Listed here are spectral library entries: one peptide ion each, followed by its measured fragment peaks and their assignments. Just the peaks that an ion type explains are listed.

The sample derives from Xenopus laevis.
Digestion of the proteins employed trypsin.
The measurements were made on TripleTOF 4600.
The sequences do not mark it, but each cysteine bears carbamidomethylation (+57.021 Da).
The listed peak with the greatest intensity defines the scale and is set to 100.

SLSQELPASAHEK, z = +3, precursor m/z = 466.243
345.143: 32 "int. SQE"
413.215: 20 "y3+"
545.264: 11 "b5+"
571.282: 11 "y5+"
642.329: 21 "y6+"
658.349: 7 "b6+"
721.381: 14 "y7-H2O+"
739.380: 100 "y7+"
852.469: 13 "y8+"
981.517: 16 "y9+"
1091.544: 10 "y10-H2O+"
1109.555: 11 "y10+"
1196.610: 54 "y11+"
Probability correct: 99%

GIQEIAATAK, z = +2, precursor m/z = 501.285
218.150: 13 "y2+"
299.174: 26 "b3+"
390.231: 34 "y4+"
416.237: 27 "y8++"
461.277: 68 "y5+"
492.270: 12 "precursor-H2O++"
574.355: 46 "y6+"
703.407: 98 "y7+"
813.443: 75 "y8-H2O+"
831.457: 100 "y8+"
Probability correct: 99%

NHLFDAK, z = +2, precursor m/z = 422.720
218.148: 38 "y2+"
235.079: 20 "b2-NH3+"
252.108: 25 "b2+"
333.179: 3 "y3+"
347.183: 3 "b3-H2O+"
348.168: 5 "b3-NH3+"
376.188: 3 "int. LFD"
413.721: 3 "precursor-H2O++"
480.248: 10 "y4+"
512.270: 3 "b4+"
610.269: 11 "b5-NH3+"
627.295: 38 "b5+"
681.316: 1 "b6-NH3+"
698.336: 4 "b6+"
844.435: 100 "precursor+"
Probability correct: 98%

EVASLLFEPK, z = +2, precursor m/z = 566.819
229.116: 37 "b2+"
244.167: 37 "y2+"
355.194: 25 "y3-H2O+"
373.205: 25 "y3+"
482.266: 49 "b5-H2O+"
500.278: 25 "b5+"
595.347: 25 "b6-H2O+"
833.479: 84 "y7+"
871.465: 25 "b8-H2O+"
904.521: 100 "y8+"
Probability correct: 99%

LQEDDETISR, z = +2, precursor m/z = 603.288
242.150: 19 "b2+"
262.157: 3 "y2+"
537.740: 14 "y9-H2O++"
605.332: 26 "y5+"
720.361: 18 "y6+"
835.388: 28 "y7+"
946.412: 11 "y8-H2O+"
964.431: 100 "y8+"
1031.472: 3 "b9+"
1092.489: 6 "y9+"
Probability correct: 99%

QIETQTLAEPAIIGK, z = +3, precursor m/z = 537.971
204.133: 11 "y2+"
317.216: 29 "y3+"
395.269: 11 "int. PAII"
430.308: 16 "y4+"
598.396: 100 "y6+"
683.335: 74 "b6-H2O+"
709.417: 18 "y7-H2O+"
727.445: 30 "y7+"
796.414: 10 "b7-H2O+"
798.471: 92 "y8+"
814.434: 17 "b7+"
1012.619: 7 "y10+"
Probability correct: 99%